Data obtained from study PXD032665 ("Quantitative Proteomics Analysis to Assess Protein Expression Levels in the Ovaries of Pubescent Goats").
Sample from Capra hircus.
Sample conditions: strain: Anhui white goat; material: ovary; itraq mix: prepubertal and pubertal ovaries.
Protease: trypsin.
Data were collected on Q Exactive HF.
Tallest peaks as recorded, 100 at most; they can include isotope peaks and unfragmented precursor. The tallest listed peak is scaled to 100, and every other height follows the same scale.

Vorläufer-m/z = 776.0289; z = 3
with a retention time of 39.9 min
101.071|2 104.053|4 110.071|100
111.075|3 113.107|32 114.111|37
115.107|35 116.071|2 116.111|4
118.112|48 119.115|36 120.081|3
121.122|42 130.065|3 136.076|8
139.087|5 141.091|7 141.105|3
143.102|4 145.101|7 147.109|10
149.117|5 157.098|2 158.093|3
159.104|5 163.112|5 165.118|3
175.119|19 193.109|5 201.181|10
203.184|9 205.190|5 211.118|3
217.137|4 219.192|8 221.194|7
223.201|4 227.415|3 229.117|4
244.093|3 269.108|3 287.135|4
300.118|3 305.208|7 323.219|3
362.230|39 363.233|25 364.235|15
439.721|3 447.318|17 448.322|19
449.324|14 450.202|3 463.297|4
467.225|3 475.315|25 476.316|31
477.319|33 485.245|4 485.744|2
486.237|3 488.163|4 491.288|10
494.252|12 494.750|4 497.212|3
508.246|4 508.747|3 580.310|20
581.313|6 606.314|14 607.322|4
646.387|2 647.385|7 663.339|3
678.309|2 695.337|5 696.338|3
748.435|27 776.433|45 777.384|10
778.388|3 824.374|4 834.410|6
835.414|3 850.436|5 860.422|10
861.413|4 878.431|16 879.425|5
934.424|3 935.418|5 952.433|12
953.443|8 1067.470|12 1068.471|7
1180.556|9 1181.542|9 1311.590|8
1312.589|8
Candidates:
  (itraq8)-WN(deam)GNTHMIDQEDLYER - very high
Modified residues: an iTRAQ 8-plex tag on the N-terminus and deamidation on N2 | Molecular formula: C93[13C]7H148N27[15N]O34S | Theoretical neutral mass: 2325.0639 Da | Precursor error: +0.4 ppm | Explained intensity: 54% | Bonds covered: 13 of 15 | Measured neutral mass: 2325.065 Da | Order not fixed by the main ion series: N4-T5, Y14-E15
Peak annotations: 101.071 = immonium Q, 104.053 = immonium M, 110.071 = immonium H, 111.075 = immonium H isotope, 113.107 = reporter ion, 114.111 = reporter ion, 115.107 = reporter ion, 116.111 = reporter ion, 118.112 = reporter ion, 119.115 = reporter ion, 121.122 = reporter ion, 136.076 = immonium Y, 158.093 = y1-NH3, 175.119 = y1, 229.117 = internal ID, 244.093 = internal DQ, 269.108 = internal HM, 287.135 = y2-NH3, 450.202 = y3-NH3, 463.297 = a1, 467.225 = y3, 488.163 = internal DQED, 491.288 = b1, 508.246 = b6++, 508.747 = b6++ isotope, 580.310 = y4, 581.313 = y4 isotope, 606.314 = b2, 607.322 = b2 isotope, 663.339 = b3, 678.309 = y5-NH3, 695.337 = y5, 696.338 = y5 isotope, 824.374 = y6, 850.436 = a5, 860.422 = b5-H2O, 861.413 = b5-NH3, 878.431 = b5, 934.424 = y7-H2O, 935.418 = y7-NH3, 952.433 = y7, 953.443 = y7 isotope, 1067.470 = y8, 1068.471 = y8 isotope, 1180.556 = y9, 1311.590 = y10, 1312.589 = y10 isotope